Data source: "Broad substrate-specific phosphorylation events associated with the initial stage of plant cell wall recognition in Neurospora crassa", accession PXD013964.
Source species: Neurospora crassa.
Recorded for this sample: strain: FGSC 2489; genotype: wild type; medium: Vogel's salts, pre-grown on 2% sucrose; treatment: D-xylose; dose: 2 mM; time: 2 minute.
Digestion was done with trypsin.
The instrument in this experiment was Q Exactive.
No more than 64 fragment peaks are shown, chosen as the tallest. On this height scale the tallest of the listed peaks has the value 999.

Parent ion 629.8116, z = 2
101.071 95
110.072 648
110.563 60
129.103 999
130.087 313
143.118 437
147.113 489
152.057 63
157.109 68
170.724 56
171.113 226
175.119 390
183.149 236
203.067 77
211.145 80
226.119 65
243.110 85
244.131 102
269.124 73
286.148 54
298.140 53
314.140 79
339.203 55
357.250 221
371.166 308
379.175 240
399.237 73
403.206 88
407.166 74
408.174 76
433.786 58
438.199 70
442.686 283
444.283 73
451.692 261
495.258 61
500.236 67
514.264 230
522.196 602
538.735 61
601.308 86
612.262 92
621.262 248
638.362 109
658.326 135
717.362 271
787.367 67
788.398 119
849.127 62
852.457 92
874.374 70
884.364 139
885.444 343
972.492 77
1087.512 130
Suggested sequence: (-17.03)-QGTHDVHGSPLK, probability 0.99
Mods: cyclisation to pyroglutamate on the N-terminus
Monoisotopic mass: 1257.6102 Da
Mass error: -1.2 ppm
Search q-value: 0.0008
Protein's organism: Neurospora crassa
Measured neutral mass: 1257.609 Da
Stretches of unproven order: Q1-T3, H7-G8, P10-L11
Fragment assignments:
101.071 → Q immonium
110.072 → H immonium
129.103 → y1-18
130.087 → y1-17
147.113 → y1
357.250 → y3
379.175 → a4
407.166 → b4
408.174 → b8^2
442.686 → b9-18^2
444.283 → y4
451.692 → b9^2
495.258 → y9^2
522.196 → b5
621.262 → b6
638.362 → y6
852.457 → y8
884.364 → b9-18
972.492 → y9-17